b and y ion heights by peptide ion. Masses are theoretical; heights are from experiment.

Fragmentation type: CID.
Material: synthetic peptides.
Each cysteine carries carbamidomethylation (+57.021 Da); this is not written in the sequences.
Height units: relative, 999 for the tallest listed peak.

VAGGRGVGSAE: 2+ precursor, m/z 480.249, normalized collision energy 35
148.060	157	y1
171.113	166	b2
219.098	214	y2
221.132	4	b5^2+
228.134	31	b3
285.156	12	b4
299.177	17	b7^2+
306.130	34	y3
338.175	10	y7^2+
363.151	151	y4
366.685	22	y8^2+
371.204	47	b9^2+
395.196	456	y9^2+
406.722	210	b10^2+
441.257	107	b5
462.219	248	y5
498.278	65	b6
519.241	45	y6
597.347	565	b7
654.368	162	b8
675.342	27	y7
732.363	62	y8
741.400	216	b9
789.385	999	y9
812.437	357	b10
860.422	180	y10

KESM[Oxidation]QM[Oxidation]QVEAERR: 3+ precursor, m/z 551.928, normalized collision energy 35
166.114	170	y2^2+
173.092	2	b3^2+
175.119	36	y1
230.635	1	y3^2+
258.145	30	b2
266.154	92	y4^2+
310.639	2	b5^2+
330.675	7	y5^2+
331.220	43	y2
345.177	9	b3
380.209	9	y6^2+
384.157	19	b6^2+
444.238	25	y7^2+
448.186	13	b7^2+
460.263	15	y3
492.212	19	b4
497.720	74	b8^2+
517.756	20	y8^2+
562.242	1	b9^2+
581.785	37	y9^2+
597.760	2	b10^2+
620.271	12	b5
655.303	63	y10^2+
660.342	33	y5
662.281	8	b11^2+
698.819	819	y11^2+
740.332	72	b12^2+
759.411	13	y6
763.340	999	y12^2+
767.306	10	b6
887.469	1	y7
895.365	13	b7
994.433	4	b8
1123.476	15	b9
1194.513	2	b10
1323.556	56	b11

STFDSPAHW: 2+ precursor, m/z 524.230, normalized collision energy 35
189.087	309	b2
205.097	165	y1
299.143	24	y5^2+
336.155	43	b3
342.156	128	y2
356.656	22	y6^2+
413.193	112	y3
422.185	300	b8^2+
430.190	904	y7^2+
451.182	287	b4
480.714	168	y8^2+
510.246	528	y4
538.214	105	b5
597.278	419	y5
635.267	142	b6
706.304	63	b7
712.305	510	y6
843.363	179	b8
859.373	999	y7
960.421	5	y8

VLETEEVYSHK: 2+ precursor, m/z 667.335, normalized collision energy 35
213.160	206	b2
284.172	59	y2
342.202	214	b3
371.204	320	y3
381.693	5	y6^2+
443.250	79	b4
446.214	27	y7^2+
496.738	85	y8^2+
534.267	548	y4
561.259	841	y9^2+
572.293	118	b5
594.283	80	b10^2+
617.801	676	y10^2+
633.336	399	y5
701.335	120	b6
762.378	629	y6
800.404	155	b7
891.421	433	y7
963.467	64	b8
992.468	993	y8
1050.499	32	b9
1121.511	999	y9
1187.558	109	b10
1234.595	43	y10

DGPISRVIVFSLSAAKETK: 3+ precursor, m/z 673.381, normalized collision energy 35
248.160	192	y2
253.153	11	y4^2+
270.108	41	b3
324.190	38	y6^2+
363.201	39	b7^2+
367.706	75	y7^2+
377.203	55	y3
383.193	44	b4
419.743	91	b8^2+
424.248	63	y8^2+
467.764	74	y9^2+
469.277	124	b9^2+
470.225	54	b5
505.298	99	y4
541.298	191	y10^2+
576.335	238	y5
586.327	116	b11^2+
590.832	104	y11^2+
626.326	134	b6
642.869	167	b12^2+
647.372	465	y6
647.374	465	y12^2+
686.385	65	b13^2+
696.909	88	y13^2+
721.904	112	b14^2+
725.394	195	b7
734.404	697	y7
757.422	80	b15^2+
774.959	128	y14^2+
818.475	177	y15^2+
821.470	103	b16^2+
838.478	587	b8
847.488	314	y8
885.991	999	b17^2+
923.543	102	y17^2+
934.520	269	y9
936.515	320	b18^2+
937.547	428	b9
952.054	29	y18^2+
1081.589	157	y10
1084.615	124	b10
1171.647	62	b11
1180.657	46	y11
1284.731	41	b12
1293.741	2	y12
1371.763	13	b13
1442.800	12	b14
1513.837	13	b15
1548.911	1	y14

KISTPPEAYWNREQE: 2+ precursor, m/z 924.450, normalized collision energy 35
276.119	4	y2
329.218	16	b3
377.211	15	b7^2+
405.162	4	y3
430.266	88	b4
494.261	4	b9^2+
527.319	9	b5
548.246	9	y8^2+
561.263	47	y4
587.301	3	b10^2+
624.372	3	b6
644.322	2	b11^2+
661.294	35	y10^2+
675.306	95	y5
709.820	999	y11^2+
722.373	47	b12^2+
753.414	64	b7
760.344	70	y12^2+
786.894	143	b13^2+
803.860	21	y13^2+
824.451	41	b8
850.923	230	b14^2+
860.402	128	y14^2+
861.385	198	y6

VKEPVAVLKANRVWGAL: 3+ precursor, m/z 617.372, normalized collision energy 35
203.139	3	y2
228.171	43	b2
260.160	3	y3
277.171	2	b5^2+
312.689	1	b6^2+
351.208	1	y6^2+
357.213	85	b3
362.224	1	b7^2+
418.766	2	b8^2+
443.748	2	y8^2+
446.240	17	y4
454.266	8	b4
482.813	6	b9^2+
507.796	14	y9^2+
518.332	4	b10^2+
545.308	13	y5
553.334	41	b5
564.338	46	y10^2+
575.353	5	b11^2+
624.372	3	b6
649.391	11	y12^2+
653.404	4	b12^2+
698.925	12	y13^2+
701.409	7	y6
702.938	41	b13^2+
723.440	14	b7
747.451	543	y14^2+
795.978	74	b14^2+
811.972	999	y15^2+
815.452	19	y7
824.488	16	b15^2+
836.524	15	b8
860.007	39	b16^2+
876.020	48	y16^2+
886.489	41	y8
964.619	4	b9
1014.584	15	y9
1035.656	1	b10
1127.668	6	y10
1149.699	1	b11
1226.737	1	y11
1297.774	1	y12
1305.800	1	b12
1396.842	1	y13

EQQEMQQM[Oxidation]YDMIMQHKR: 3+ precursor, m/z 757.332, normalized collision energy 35
258.108	114	b2
303.214	32	y2
350.190	38	y5^2+
386.167	25	b3
440.273	63	y3
472.252	64	y7^2+
515.210	59	b4
568.331	86	y4
611.297	134	y9^2+
646.250	44	b5
684.815	182	y10^2+
699.372	999	y5
748.844	583	y11^2+
774.309	58	b6
812.873	540	y12^2+
878.393	728	y13^2+
902.367	16	b7
942.915	352	y14^2+
943.496	433	y7
1006.944	300	y15^2+
1048.439	97	b16^2+
1049.403	35	b8
1058.523	63	y8
1327.493	6	b10
1368.622	31	y10
1571.617	3	b12